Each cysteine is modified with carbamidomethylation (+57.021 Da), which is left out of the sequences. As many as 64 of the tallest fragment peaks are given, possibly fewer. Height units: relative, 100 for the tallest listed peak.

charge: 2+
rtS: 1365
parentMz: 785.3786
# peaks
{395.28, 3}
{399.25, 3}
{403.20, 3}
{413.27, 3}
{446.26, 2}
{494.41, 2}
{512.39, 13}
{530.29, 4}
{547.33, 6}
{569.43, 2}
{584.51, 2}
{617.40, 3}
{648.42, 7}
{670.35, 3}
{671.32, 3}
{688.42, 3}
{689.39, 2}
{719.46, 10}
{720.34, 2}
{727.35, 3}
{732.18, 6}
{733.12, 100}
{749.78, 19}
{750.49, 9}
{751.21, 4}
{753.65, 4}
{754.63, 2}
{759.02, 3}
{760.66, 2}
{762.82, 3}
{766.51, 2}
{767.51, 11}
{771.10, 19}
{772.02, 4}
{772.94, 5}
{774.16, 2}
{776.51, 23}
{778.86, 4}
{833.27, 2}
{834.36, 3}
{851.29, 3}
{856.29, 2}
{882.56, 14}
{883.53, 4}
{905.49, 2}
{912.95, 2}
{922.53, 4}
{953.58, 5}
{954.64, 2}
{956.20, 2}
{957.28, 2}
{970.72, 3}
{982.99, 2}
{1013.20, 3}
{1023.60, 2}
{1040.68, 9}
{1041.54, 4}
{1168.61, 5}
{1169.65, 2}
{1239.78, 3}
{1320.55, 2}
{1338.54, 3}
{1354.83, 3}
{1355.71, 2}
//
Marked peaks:
  446.26 y4+
  530.29 b5+
  547.33 y5+
  617.40 b6+
  648.42 y6+
  670.35 b7-H2O+
  688.42 b7+
  719.46 y7+
  720.34 y7+ isotope
  776.51 parent-H2O++
  834.36 b8-NH3+
  882.56 y8+
  883.53 y8+ isotope
  905.49 b9-NH3+
  922.53 b9+
  953.58 y9+
  954.64 y9+ isotope
  1040.68 y10+
  1041.54 y10+ isotope
  1168.61 y11+
  1169.65 y11+ isotope
  1239.78 y12+
  1354.83 y13+
  1355.71 y13+ isotope
Rank 1: NTDAQSAYATTTLGR - confident, 99%
Modifications: none
Elemental formula: C64H104N20O26
Calculated monoisotopic mass: 1568.7431 Da
Mass error: -0.3 ppm
Bond coverage: 10 of 14
Stretches of unproven order: N1-T2, T12-R15

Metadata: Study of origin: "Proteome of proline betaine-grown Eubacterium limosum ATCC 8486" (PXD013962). The sample was taken from Eubacterium limosum. Conditions of this sample: strain: ATCC 8486; material: cells; medium: defined medium with 50 mM proline betaine; treatment: growth substrate proline betaine. The protein sample was treated with trypsin for digestion. Spectra from Orbitrap Fusion. Fragment tolerance: 0.5 m/z.